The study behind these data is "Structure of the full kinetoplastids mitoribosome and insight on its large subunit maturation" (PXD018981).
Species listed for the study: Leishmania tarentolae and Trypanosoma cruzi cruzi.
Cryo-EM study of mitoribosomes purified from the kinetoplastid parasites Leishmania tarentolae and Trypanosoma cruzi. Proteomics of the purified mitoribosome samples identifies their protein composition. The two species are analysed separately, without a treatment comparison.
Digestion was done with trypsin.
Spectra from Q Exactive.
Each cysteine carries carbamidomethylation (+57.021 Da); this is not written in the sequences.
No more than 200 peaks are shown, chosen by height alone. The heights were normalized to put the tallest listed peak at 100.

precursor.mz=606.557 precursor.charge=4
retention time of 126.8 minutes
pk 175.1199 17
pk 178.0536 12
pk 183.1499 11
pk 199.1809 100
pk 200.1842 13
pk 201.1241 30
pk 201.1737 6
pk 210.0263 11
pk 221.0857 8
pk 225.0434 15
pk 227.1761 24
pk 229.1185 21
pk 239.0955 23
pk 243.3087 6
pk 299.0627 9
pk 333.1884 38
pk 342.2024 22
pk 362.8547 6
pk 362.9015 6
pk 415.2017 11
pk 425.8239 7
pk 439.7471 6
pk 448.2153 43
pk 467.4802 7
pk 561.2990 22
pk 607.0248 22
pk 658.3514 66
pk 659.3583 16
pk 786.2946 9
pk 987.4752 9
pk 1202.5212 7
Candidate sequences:
1) LLDLWELCKQHDDVPLDSAR, 90%
Chemical formula: C106H167N29O34S; Calculated mass: 2422.1951 Da; Explained intensity: 70%; Cleavages seen: 8 of 19; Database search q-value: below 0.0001; Protein's organism: Leishmania tarentolae; Stretches of unproven order: L4-H11, D12-V14, S18-A19
Interpreted peaks: 175.1199 y1 | 333.1884 y3 | 448.2153 y4 | 561.2990 y5 | 658.3514 y6 | 987.4752 y9 | 227.1761 b2 | 342.2024 b3 | 199.1809 a2 | 201.1241 internal LD-CO | 229.1185 internal LD | 200.1842 a2 iso1 | 659.3583 y6 iso1